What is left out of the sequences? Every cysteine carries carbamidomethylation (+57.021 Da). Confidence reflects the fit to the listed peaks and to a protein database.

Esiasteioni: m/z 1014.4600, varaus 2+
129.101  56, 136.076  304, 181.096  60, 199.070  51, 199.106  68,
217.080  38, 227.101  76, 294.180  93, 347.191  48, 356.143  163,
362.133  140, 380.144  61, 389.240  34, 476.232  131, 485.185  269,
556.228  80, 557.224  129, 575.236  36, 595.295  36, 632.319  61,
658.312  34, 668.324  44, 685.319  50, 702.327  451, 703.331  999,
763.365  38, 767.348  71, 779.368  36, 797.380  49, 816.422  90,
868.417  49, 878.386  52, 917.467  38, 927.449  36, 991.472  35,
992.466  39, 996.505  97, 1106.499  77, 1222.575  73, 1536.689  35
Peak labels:
136.076	immonium Y
362.133	b3-H2O+
1106.499	y9+
632.319	y5+
380.144	b3+
129.101	y1-H2O+
878.386	y7+
199.070	b2-H2O+
763.365	y6+
217.080	b2+
991.472	y8+
658.312	y11-H2O++
389.240	y3+
Proposed sequence: ESYISDNLDLDMDQLEK
Chance of being right: 99%
Not ruled out: none found
Mods: none; Formula: C85H134N20O35S; Cleavages seen: 8 of 16; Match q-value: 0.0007; Measured neutral mass: 2026.905 Da; Stretches of unproven order: E1-S2, I4-L8, D13-Q14, L15-K17

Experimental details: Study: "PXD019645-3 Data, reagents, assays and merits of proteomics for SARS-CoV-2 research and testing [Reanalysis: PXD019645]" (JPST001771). Recorded for this sample: material: cells. The enzyme used for digestion was trypsin. The data come from Orbitrap Fusion Lumos.